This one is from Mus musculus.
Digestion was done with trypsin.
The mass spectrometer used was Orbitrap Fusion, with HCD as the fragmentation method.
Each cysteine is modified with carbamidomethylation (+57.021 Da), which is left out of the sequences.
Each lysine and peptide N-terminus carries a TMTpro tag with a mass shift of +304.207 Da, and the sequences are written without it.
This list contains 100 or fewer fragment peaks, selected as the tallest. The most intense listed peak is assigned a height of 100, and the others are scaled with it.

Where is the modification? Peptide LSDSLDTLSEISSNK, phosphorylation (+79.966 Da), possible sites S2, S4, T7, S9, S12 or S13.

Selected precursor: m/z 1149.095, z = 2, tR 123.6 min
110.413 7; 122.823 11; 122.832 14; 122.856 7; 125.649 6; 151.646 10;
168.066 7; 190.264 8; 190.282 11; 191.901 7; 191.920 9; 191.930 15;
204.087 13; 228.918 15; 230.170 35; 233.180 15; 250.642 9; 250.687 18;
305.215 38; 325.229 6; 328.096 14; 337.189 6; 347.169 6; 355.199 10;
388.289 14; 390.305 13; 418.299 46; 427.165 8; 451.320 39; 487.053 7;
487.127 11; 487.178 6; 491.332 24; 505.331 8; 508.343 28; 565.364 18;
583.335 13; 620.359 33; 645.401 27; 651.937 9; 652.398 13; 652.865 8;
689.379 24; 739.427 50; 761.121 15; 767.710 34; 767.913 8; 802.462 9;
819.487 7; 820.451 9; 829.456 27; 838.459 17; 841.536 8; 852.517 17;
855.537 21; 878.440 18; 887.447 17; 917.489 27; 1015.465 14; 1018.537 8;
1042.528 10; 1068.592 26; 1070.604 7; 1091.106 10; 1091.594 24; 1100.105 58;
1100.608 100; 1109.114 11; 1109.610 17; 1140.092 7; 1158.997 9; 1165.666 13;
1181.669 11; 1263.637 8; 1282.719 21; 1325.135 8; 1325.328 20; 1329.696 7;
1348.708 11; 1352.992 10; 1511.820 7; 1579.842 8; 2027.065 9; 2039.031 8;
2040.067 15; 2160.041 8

The assignment to S4 agrees with b2 at 505.331 and b3 at 620.359, while the assignment to S2 does not. b6 at 1015.465 and y9 at 1282.719: consistent with S4, not with T7. Supporting ion data: b6 at 1015.465, y7 at 1068.592 and y9 at 1282.719. Fit: S4, not S9. The residue carrying it is S4: LSDS(+79.97)LDTLSEISSNK.

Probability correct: 99%
Peaks accounted for: 305.215 (cleaved tag) | 390.305 (a1) | 418.299 (b1) | 451.320 (y1) | 505.331 (b2) | 565.364 (y2) | 620.359 (b3) | 652.398 (y3) | 689.379 (b4-H3PO4) | 739.427 (y4) | 802.462 (b5-H3PO4) | 852.517 (y5) | 917.489 (b6-H3PO4) | 1015.465 (b6) | 1018.537 (b7-H3PO4) | 1068.592 (y7) | 1100.105 (parent-H3PO4++) | 1100.608 (parent-H3PO4++ isotope) | 1140.092 (parent-H2O++) | 1181.669 (y8) | 1282.719 (y9) | 1579.842 (y12-H3PO4)